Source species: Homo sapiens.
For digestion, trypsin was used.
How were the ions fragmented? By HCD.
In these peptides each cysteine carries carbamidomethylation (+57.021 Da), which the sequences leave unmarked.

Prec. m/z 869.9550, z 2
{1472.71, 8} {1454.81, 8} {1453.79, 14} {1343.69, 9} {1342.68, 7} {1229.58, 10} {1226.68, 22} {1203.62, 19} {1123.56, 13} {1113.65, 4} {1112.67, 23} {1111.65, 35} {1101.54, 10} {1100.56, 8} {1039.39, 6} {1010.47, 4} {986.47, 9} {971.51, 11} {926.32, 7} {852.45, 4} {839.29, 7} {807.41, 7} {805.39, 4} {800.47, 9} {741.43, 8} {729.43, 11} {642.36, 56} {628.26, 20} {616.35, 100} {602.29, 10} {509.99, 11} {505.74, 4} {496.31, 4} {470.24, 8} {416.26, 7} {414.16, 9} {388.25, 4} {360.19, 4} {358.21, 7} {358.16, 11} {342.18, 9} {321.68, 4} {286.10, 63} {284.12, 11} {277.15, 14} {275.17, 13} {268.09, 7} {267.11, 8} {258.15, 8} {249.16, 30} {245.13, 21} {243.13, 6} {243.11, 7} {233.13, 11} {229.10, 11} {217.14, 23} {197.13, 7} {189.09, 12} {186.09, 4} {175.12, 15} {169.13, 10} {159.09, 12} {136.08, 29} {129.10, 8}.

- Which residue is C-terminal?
  Lysine [K].

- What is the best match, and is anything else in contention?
    (+42.01)-ENAGVDPTLAIPMIQK 0.99

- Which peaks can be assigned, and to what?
  275.17 is y2 | 388.25 is y3 | 616.35 is y5 | 729.43 is y6 | 800.47 is y7 | 1111.65 is y10 | 1226.68 is y11 | 1453.79 is y14 | 286.10 is b2 | 414.16 is b4 | 628.26 is b6 | 1010.47 is b10 | 1123.56 is b11 | 129.10 is y1-H2O | 258.15 is y2-NH3 | 268.09 is b2-H2O | 243.11 is internal NAG | 342.18 is internal IPM | 470.24 is internal PMIQ | 496.31 is internal PTLAI

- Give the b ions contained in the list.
  b2, b4, b6, b10 and b11.

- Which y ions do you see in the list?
  y2, y3, y5, y6, y7, y10, y11 and y14.

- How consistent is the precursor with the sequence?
  By calculation the m/z is 869.9558, which means an error of -1.0 ppm.

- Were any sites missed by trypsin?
  None present.